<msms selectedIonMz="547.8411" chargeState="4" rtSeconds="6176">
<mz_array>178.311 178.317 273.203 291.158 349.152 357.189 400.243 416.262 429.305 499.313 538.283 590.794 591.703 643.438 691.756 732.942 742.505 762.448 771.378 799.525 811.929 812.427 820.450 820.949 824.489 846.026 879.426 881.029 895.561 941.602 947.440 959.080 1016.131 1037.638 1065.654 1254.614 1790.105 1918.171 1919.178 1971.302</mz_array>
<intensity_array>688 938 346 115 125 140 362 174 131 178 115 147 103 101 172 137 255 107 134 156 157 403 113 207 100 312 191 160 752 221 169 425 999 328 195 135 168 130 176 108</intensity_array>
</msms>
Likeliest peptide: VRRLTVGAAQVPAQLLVGALR
Match confidence: confident
Also possible: n/a
Modifications: none
Chemical formula: C97H174N32O25
Calculated monoisotopic mass: 2187.3328 Da
Precursor error: +1.1 ppm
Taxon: Homo sapiens
Measured neutral mass: 2187.335 Da
Order not fixed by the main ion series: Q10-V11, P12-Q14, G18-A19
What each peak is:
c2: 273.20
z4: 400.24
y4: 416.26
c3: 429.31
z5: 499.31
b17^3: 591.70
c5: 643.44
z20^3: 691.76
c14^2: 732.94
c6: 742.51
c7: 799.53
z17^2: 824.49
c16^2: 846.03
z18^2: 881.03
c17^2: 895.56
c9: 941.60
z19^2: 959.08
c20^2: 1016.13
y10: 1037.64
c17: 1790.11
c19: 1918.17
c19 M+1: 1919.18

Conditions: Sampled organism(s): Homo sapiens. Conditions of this sample: method: Orbitrap Fusion Lumos, trypsin digest, EThcD. Digestion enzyme: trypsin. Fragmentation technique: EThcD.